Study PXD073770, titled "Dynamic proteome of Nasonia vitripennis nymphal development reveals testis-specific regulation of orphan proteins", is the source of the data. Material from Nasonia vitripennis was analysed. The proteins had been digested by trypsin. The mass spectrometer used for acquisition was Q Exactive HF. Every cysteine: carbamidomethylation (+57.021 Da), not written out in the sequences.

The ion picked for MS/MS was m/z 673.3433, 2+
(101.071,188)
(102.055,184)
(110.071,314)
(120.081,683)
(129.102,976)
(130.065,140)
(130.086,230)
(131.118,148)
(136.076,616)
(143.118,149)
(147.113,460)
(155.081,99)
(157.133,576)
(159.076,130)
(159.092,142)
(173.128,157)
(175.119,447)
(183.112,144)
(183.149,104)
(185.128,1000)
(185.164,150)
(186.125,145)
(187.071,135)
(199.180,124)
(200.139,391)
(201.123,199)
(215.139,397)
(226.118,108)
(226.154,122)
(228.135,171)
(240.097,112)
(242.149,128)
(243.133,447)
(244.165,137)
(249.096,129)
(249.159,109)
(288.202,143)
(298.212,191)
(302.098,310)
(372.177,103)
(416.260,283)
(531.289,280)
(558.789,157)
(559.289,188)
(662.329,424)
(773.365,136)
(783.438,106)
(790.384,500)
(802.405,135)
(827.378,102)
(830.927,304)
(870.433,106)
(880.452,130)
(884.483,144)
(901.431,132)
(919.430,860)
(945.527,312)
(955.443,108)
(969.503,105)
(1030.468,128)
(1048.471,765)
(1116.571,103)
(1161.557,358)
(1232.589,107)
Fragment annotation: y1 +R at 175.119, y2 +L at 288.202, y3 +Q at 416.260, y4 +D at 531.289, y5 +M at 662.329, y6 +Q at 790.384, y7 +E at 919.430, y8 +E at 1048.471, y9 +L at 1161.557, y10 +A at 1232.589, b2 +LA at 185.128, b3 +L at 298.212, y6-NH3 at 773.365, y8-H2O at 1030.468, a2 at 157.133, LEE internal at 372.177, immonium Q at 101.071, immonium E at 102.055
Potential peptides:
1. LALEEQMDQLR (confidence 99%)
PTMs: none | Monoisotopic mass: 1344.6708 Da | Matched intensity: 40%